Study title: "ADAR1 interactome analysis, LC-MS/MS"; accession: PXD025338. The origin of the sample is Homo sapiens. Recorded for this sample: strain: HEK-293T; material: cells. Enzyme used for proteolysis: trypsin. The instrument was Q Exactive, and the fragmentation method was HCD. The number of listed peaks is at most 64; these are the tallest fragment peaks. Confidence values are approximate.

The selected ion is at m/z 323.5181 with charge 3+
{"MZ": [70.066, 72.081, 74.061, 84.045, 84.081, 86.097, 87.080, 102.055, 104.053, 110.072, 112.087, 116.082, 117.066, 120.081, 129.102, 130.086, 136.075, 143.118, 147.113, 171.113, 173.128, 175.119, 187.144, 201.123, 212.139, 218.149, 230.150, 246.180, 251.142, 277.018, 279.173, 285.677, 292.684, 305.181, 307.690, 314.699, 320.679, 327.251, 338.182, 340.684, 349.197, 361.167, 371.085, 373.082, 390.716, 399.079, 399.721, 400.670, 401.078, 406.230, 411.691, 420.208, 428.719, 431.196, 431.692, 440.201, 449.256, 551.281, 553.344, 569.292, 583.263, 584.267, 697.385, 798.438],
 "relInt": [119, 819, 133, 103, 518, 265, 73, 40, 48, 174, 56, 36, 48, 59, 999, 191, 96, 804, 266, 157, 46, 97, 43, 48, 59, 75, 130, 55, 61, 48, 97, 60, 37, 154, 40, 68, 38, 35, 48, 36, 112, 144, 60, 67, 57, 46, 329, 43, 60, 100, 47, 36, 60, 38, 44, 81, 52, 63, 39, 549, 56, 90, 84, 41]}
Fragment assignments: 147.113 -> y1 | 74.061 -> y1^2 | 218.149 -> y2 | 305.181 -> y3 | 406.230 -> y4 | 569.292 -> y5 | 697.385 -> y6 | 349.197 -> y6^2 | 798.438 -> y7 | 399.721 -> y7^2 | 449.256 -> y8^2 | 171.113 -> b2 | 129.102 -> y1-18 | 130.086 -> y1-17 | 201.123 -> y2-17 | 551.281 -> y5-18 | 340.684 -> y6-17^2 | 390.716 -> y7-18^2 | 143.118 -> a2 | 212.139 -> internal TK-18 | 230.150 -> internal TK | 72.081 -> Imm-V | 84.081 -> Imm-K-17 | 136.075 -> Imm-Y
Candidate sequences:
1. AVTKYTSAK (99%)
Monoisotopic mass: 967.5338 Da
Precursor error: -1.4 ppm
Backbone bonds with an ion: 8 of 8
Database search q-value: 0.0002